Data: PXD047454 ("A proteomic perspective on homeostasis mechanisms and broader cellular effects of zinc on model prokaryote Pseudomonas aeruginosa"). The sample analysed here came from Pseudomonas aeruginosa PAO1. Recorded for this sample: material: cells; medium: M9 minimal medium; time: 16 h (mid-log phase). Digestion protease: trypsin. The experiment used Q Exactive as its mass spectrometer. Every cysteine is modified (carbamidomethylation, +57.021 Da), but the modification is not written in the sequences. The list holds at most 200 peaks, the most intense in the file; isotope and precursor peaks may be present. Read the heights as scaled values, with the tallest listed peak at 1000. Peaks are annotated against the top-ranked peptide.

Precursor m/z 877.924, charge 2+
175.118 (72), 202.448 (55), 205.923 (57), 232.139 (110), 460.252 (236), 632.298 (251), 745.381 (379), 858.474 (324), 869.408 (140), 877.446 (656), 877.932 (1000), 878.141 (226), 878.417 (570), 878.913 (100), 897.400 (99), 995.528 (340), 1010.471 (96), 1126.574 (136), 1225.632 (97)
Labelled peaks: 877.932 p++ | 745.381 y7 | 995.528 y9 | 858.474 y8 | 632.298 y6 | 460.252 y4 | 869.408 p-NH3++ | 1126.574 y10 | 232.139 y2 | 897.400 b8 | 1225.632 y11 | 1010.471 b9 | 175.118 y1
Possible sequences:
#1 ANQSEVMHIIGDVEGR: 0.99
Monoisotopic mass: 1753.8417 Da
Intensity explained: 66%
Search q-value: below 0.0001
Protein match: Ribose-phosphate pyrophosphokinase (prs, Q9HVC5)
Residues: 198-213
Protein's organism: Pseudomonas aeruginosa
Neutral mass: 1753.833 Da